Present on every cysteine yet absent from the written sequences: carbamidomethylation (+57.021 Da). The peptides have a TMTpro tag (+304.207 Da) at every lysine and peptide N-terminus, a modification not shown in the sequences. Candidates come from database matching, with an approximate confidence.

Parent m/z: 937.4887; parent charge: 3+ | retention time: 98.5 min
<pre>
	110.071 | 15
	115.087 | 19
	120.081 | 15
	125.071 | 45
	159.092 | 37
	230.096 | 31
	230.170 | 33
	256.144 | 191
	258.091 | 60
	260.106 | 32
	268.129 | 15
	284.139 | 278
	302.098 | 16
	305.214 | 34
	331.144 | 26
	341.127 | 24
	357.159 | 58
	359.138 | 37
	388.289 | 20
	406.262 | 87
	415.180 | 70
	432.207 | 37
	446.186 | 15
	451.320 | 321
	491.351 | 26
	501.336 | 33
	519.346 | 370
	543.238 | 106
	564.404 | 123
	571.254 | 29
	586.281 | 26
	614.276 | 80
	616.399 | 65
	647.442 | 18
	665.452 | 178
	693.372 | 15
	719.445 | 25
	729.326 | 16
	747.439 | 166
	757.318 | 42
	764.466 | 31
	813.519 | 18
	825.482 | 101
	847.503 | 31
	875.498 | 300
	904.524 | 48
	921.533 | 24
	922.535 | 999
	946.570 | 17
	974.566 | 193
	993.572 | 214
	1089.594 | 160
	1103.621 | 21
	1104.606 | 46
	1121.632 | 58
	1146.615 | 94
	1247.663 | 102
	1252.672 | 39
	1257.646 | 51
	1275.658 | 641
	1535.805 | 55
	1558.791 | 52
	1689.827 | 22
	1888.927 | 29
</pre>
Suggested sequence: TLPMQVDGEPWMQAPCTIK, 0.99
Mods: only the fixed ones
Theoretical neutral mass: 2809.4462 Da
Bond coverage: 17 of 18
Neutral mass: 2809.444 Da
Peak identities: 922.535 is y5, 1275.658 is b9, 519.346 is b2, 451.320 is y1, 875.498 is b5, 284.139 is PW internal, 993.572 is y6, 974.566 is b6, 256.144 is PW-CO internal, 665.452 is y3, 747.439 is b4, 1089.594 is b7, 564.404 is y2, 543.238 is PWMQ internal, 1247.663 is a9, 825.482 is y4, 1146.615 is b8, 406.262 is b1, 614.276 is PWMQA internal, 415.180 is PWM internal, 616.399 is b3, 258.091 is PC internal, 357.159 is PMQ internal, 1121.632 is y7, 1535.805 is y10, 1558.791 is b11, 1257.646 is b9-H2O, 904.524 is y5-H2O, 1104.606 is y7-NH3, 1252.672 is y8, 159.092 is imm. W, 359.138 is PCT internal, 305.214 is tag ion, 501.336 is b2-H2O, 260.106 is MQ internal, 847.503 is a5, 230.096 is PC-CO internal, 1888.927 is b14, 571.254 is PMQVD internal, 491.351 is a2, 331.144 is MQA internal, 719.445 is a4, 341.127 is PCT-H2O internal, 1689.827 is b12, 1103.621 is y7-H2O, 647.442 is y3-H2O, 946.570 is a6, 302.098 is DGE internal, 446.186 is WMQ internal

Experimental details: Taxonomy: Rattus norvegicus. Sample conditions: material: hippocampus; time: young adult (8 weeks old at start); tmt mix: ethanol gavage and water gavage rats; fraction: 7. Enzyme used for proteolysis: trypsin. Instrument of acquisition: Q Exactive HF.